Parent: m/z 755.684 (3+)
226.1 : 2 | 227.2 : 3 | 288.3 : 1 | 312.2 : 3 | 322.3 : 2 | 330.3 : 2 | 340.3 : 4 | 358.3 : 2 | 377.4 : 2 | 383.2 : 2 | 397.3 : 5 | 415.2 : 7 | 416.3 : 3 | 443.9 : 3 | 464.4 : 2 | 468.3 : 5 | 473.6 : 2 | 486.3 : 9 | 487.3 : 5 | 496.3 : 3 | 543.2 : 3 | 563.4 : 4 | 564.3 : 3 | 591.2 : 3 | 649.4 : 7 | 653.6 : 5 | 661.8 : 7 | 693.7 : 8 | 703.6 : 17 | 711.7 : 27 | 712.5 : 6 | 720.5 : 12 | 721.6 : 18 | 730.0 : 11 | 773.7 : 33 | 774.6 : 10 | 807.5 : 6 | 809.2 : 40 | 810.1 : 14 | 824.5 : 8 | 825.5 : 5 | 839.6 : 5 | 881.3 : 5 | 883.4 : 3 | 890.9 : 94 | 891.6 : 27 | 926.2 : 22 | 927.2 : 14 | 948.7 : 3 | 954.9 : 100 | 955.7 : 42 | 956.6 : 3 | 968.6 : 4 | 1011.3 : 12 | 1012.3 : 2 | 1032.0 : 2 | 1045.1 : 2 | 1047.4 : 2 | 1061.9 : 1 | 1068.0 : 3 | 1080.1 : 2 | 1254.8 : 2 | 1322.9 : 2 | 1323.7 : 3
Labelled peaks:
473.6 y4
730.0 y13 2+
809.2 y15 2+
890.9 y16 2+
926.2 y17 2+
954.9 y18 2+
1011.3 y19 2+
703.6 y20 3+
358.3 b3
415.2 b4
486.3 b5
649.4 b6
720.5 b7
807.5 b8
839.6 b16 2+
227.2 b2-H2O
340.3 b3-H2O
397.3 b4-H2O
330.3 a3
773.7 y14 2+ or y7
ID: (ac)-DSLGAYASQDANEQGQDLGKR, possible
Precursor neutral mass: 2264.030 Da

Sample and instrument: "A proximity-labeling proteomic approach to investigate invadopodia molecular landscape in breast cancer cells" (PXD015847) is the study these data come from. The biological source of the sample is Homo sapiens. Sample conditions: strain: MDA-MB-231; material: cells; extract: avidin pulldown of biotinylated proteins. Protein cleavage by trypsin. The spectra were recorded on LTQ Orbitrap Velos. MS2 resolution: low (0.5 m/z tolerance).